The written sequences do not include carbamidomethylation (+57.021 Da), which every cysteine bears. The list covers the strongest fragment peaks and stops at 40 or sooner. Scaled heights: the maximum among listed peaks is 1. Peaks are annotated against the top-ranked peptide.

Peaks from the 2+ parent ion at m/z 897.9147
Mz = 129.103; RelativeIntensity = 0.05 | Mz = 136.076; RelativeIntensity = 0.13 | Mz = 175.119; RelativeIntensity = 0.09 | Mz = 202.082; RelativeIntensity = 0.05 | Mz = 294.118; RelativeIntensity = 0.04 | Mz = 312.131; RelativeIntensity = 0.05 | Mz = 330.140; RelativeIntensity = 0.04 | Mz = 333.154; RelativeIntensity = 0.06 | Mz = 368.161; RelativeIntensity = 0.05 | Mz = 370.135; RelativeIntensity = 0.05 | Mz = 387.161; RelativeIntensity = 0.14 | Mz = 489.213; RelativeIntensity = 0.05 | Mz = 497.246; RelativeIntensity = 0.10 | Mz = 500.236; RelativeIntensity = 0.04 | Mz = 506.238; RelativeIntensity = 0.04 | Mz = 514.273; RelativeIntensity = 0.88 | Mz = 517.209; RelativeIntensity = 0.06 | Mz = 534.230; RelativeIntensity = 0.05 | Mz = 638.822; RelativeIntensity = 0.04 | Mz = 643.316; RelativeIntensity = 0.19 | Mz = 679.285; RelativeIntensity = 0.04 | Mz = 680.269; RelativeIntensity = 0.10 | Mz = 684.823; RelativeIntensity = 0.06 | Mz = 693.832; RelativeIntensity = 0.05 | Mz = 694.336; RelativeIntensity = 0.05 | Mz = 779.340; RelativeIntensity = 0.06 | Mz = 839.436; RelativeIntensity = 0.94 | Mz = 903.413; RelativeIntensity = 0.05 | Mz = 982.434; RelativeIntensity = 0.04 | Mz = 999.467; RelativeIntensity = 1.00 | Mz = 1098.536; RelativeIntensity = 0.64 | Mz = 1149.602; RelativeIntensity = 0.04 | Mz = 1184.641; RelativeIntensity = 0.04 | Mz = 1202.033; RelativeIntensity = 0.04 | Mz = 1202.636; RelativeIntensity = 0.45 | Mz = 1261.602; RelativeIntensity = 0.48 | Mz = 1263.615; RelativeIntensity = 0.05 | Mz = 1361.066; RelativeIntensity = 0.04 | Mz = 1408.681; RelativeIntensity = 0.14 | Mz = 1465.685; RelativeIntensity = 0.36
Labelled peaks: 136.076 is imm(Y), 175.119 is y1, 202.082 is b2, 312.131 is b3-H2O, 330.140 is b3, 333.154 is QGF internal, 368.161 is GFY internal, 370.135 is b4-NH3, 387.161 is b4, 497.246 is y4-NH3, 500.236 is y8²⁺, 506.238 is a5, 514.273 is y4, 517.209 is b5-NH3, 534.230 is b5, 643.316 is y5, 679.285 is b6-H2O, 680.269 is b6-NH3, 779.340 is b7-NH3, 839.436 is y7, 982.434 is y8-NH3, 999.467 is y8, 1098.536 is y9, 1261.602 is y10, 1408.681 is y11, 1465.685 is y12
Candidates:
1. NSQGFYVCPVEPQNR (prob. 99%)
Formula: C77H115N23O25S; Calculated monoisotopic mass: 1793.8155 Da; Intensity explained: 85%; Bonds covered: 10 of 14; From protein: Phosphoserine aminotransferase (PSAT1, Q9Y617); Protein positions: 284-298; Taxon: Homo sapiens; Observed mass: 1793.815 Da

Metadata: This sample is of Homo sapiens origin. Sample conditions: run type: fraction series; strain: Hep3B; material: cells; health: hepatocellular carcinoma; method: Q Exactive, data-dependent LC-MS/MS; fraction: fraction 10. Fragmentation | HCD.